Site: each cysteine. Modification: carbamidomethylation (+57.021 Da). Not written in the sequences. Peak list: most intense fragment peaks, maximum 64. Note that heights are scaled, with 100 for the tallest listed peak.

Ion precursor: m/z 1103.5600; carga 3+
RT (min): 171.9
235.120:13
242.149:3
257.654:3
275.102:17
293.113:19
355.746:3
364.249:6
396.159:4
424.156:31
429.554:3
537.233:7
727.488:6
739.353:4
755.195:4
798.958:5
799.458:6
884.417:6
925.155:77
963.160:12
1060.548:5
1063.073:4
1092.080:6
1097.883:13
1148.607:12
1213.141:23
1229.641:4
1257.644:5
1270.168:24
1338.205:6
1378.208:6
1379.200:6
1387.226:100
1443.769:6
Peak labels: 727.488 = y6, 364.249 = y6 2+, 798.958 = y14 2+, 1063.073 = y18 2+, 1148.607 = y20 2+, 1213.141 = y21 2+, 1338.205 = y23 2+, 1060.548 = y27 3+, 293.113 = b2, 424.156 = b3, 537.233 = b4, 884.417 = b7, 1378.208 = y24-NH3 2+, 275.102 = b2-H2O, 396.159 = a3, 1097.883 = parent-NH3 3+, 799.458 = y14 2+ isotope
Assignment: (+42.01)-SYMLPHLENGWQVDQAILAEEDRVVVVR
Probability: 90%
PTMs: acetylation on the N-terminus
Molecular formula: C147H230N40O45S
Explained intensity: 39%
Bonds covered: 10 of 27
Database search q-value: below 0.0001
Source protein: Thioredoxin-like protein (dib-1, L8E6I4)
Location: 2-29
Observed mass: 3307.658 Da
Residues the ladder does not order: H6-L7, N9-G10, W11-D14, Q15-D22, R23-R28

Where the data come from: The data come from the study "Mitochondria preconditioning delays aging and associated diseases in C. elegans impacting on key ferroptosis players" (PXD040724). The sample was prepared from Caenorhabditis elegans. The sample: material: whole worms; extract: tryptic digest of worm lysate. Enzymatic digestion was performed using trypsin. Tandem mass spectra were obtained on Q Exactive.